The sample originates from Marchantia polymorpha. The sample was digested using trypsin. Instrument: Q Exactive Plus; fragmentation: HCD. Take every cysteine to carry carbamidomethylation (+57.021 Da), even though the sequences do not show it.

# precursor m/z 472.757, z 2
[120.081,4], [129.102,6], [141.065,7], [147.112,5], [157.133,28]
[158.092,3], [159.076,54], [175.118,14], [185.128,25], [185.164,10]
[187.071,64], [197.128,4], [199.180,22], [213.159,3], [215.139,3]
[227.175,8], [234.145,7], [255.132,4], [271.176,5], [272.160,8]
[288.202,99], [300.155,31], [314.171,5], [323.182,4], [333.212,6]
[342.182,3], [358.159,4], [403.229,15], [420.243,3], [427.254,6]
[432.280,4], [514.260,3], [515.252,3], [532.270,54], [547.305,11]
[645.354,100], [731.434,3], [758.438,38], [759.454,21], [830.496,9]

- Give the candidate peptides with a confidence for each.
  DALLEDLR
Conf.: 0.99

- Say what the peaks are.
  158.092 -> y_1-NH3 | 159.076 -> a_2 | 175.118 -> y_1 | 187.071 -> b_2 | 199.180 -> internal LL-CO | 227.175 -> internal LL | 271.176 -> y_2-NH3 | 272.160 -> a_3 | 288.202 -> y_2 | 300.155 -> b_3 | 323.182 -> y_5 2+ | 358.159 -> internal LED | 403.229 -> y_3 | 427.254 -> internal ALLE | 514.260 -> y_4-H2O | 532.270 -> y_4 | 645.354 -> y_5 | 758.438 -> y_6
Likely co-fragmented peptide: LALVDVVSK (2+), giving 147.112 -> y_1 | 185.128 -> b_2 | 234.145 -> y_2 | 333.212 -> y_3 | 432.280 -> y_4 | 547.305 -> y_5 | 759.454 -> y_7 | 830.496 -> y_8